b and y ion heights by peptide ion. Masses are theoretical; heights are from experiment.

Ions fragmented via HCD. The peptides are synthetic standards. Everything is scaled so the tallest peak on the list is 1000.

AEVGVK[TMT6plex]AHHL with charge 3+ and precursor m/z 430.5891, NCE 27
132.102[60] y1; 201.087[420] b2; 269.161[210] y2; 300.155[30] b3; 357.177[20] b4
406.220[40] y3; 417.761[140] y5 2+; 467.295[50] y6 2+; 477.257[40] y4; 495.806[760] y7 2+
545.340[1000] y8 2+; 609.861[130] y9 2+

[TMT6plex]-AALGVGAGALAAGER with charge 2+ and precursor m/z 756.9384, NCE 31
175.119[20] y1; 301.207[870] b1; 372.244[1000] b2; 432.220[90] y4; 485.328[670] b3
503.257[100] y5; 542.350[430] b4; 616.341[40] y6; 641.418[350] b5; 687.378[20] y7
698.440[110] b6; 744.400[110] y8; 769.477[100] b7; 815.437[50] y9; 826.498[60] b8
872.458[210] y10; 897.536[120] b9; 971.527[50] y11; 1010.620[60] b10; 1028.548[180] y12
1081.657[30] b11; 1141.632[60] y13; 1212.670[70] y14

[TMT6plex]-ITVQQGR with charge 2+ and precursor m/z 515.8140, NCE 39
175.119[1000] y1; 232.140[120] y2; 343.254[570] b1; 360.199[110] y3; 444.302[670] b2
488.258[110] y4; 543.370[680] b3; 587.326[180] y5; 671.429[530] b4; 688.374[800] y6
799.488[190] b5

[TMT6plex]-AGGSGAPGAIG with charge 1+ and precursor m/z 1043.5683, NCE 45
189.123[70] y2; 260.160[10] y3; 301.207[660] b1; 358.229[420] b2; 414.235[20] y5
415.250[480] b3; 502.282[1000] b4; 559.304[930] b5; 630.341[250] b6; 727.394[30] b7
784.415[60] b8

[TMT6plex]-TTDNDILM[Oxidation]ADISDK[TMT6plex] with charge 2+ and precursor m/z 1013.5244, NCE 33
331.218[180] b1; 376.276[1000] y1; 432.266[80] b2; 491.303[120] y2; 547.292[480] b3
578.335[220] y3; 661.335[60] b4; 691.419[350] y4; 776.362[480] b5; 806.446[90] y5
877.483[100] y6; 889.446[170] b6; 1002.531[150] b7; 1024.518[30] y7; 1137.602[30] y8
1149.566[20] b8; 1220.603[10] b9; 1250.686[30] y9; 1335.630[30] b10; 1479.756[10] y11

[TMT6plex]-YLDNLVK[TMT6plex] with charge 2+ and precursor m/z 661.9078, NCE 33
376.276[720] y1; 393.234[520] b1; 475.344[310] y2; 506.318[240] b2; 588.428[140] y3
621.345[1000] b3; 702.471[860] y4; 735.387[190] b4; 817.498[310] y5; 848.472[300] b5
930.582[340] y6; 947.540[280] b6

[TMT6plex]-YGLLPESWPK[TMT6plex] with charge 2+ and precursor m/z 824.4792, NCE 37
376.276[90] y1; 393.234[140] b1; 450.255[250] b2; 473.328[1000] y2; 563.339[660] b3
659.408[100] y3; 676.423[590] b4; 746.440[140] y4; 875.482[40] y5; 902.518[90] b6
972.535[500] y6; 989.551[110] b7; 1085.619[70] y7; 1175.630[70] b8; 1198.703[10] y8
1255.725[40] y9

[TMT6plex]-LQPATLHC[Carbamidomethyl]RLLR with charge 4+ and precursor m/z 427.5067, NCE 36
175.119[390] y1; 285.497[50] y6 3+; 288.203[100] y2; 343.254[750] b1; 359.213[110] y5 2+
401.287[70] y3; 412.905[10] y10 3+; 427.743[260] y6 2+; 471.313[1000] b2; 484.285[200] y7 2+
534.808[610] y8 2+; 570.327[320] y9 2+; 618.853[220] y10 2+; 639.403[20] b4; 717.419[30] y5

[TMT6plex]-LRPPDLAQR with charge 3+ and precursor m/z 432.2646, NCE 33
175.119[310] y1; 250.181[150] b2 2+; 298.708[10] b3 2+; 303.178[60] y2; 343.254[80] b1
347.234[10] b4 2+; 350.193[50] y6 2+; 374.215[210] y3; 398.719[220] y7 2+; 404.748[1000] b5 2+
461.290[180] b6 2+; 476.770[50] y8 2+; 487.299[630] y4; 496.808[400] b7 2+; 499.355[50] b2
560.837[270] b8 2+; 602.326[120] y5; 699.378[150] y6; 796.431[120] y7; 992.609[20] b7

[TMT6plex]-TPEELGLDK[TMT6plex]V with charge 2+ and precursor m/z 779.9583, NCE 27
331.218[1000] b1; 475.344[670] y2; 557.313[90] b3; 590.371[60] y3; 614.853[140] y9 2+
686.356[130] b4; 703.455[20] y4; 721.419[200] b9 2+; 760.477[160] y5; 799.440[110] b5
856.461[20] b6; 873.561[120] y6; 969.545[40] b7; 1002.603[60] y7; 1084.572[300] b8
1228.699[470] y9

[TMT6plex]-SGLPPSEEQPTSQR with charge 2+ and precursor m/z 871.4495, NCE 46
175.119[260] y1; 303.178[60] y2; 317.202[380] b1; 374.224[1000] b2; 390.210[70] y3
487.308[500] b3; 491.257[20] y4; 584.361[30] b4; 588.310[190] y5; 716.369[100] y6
768.445[20] b6; 845.411[80] y7; 897.488[40] b7; 974.454[30] y8; 1026.531[30] b8
1061.486[60] y9; 1158.539[80] y10; 1255.591[90] y11

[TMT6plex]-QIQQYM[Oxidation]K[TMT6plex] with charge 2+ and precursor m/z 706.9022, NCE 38
358.229[1000] b1; 376.276[300] y1; 471.313[440] b2; 523.311[60] y2; 599.371[370] b3
686.374[70] y3; 727.430[330] b4; 814.433[40] y4; 890.493[170] b5; 942.492[40] y5
1037.529[20] b6; 1055.576[50] y6

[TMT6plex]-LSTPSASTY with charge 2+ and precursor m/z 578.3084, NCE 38
182.081[360] y1; 283.129[260] y2; 343.254[240] b1; 430.286[230] b2; 531.334[1000] b3
715.419[580] b5; 786.456[430] b6; 873.488[160] b7; 974.536[40] b8

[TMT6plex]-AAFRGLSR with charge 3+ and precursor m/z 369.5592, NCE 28
175.119[830] y1; 262.151[250] y2; 294.682[60] y5 2+; 301.207[160] b1; 338.211[500] b4 2+
366.721[160] b5 2+; 372.244[920] b2; 375.235[180] y3; 403.735[150] y7 2+; 423.263[330] b6 2+
432.257[1000] y4; 466.779[570] b7 2+; 519.313[350] b3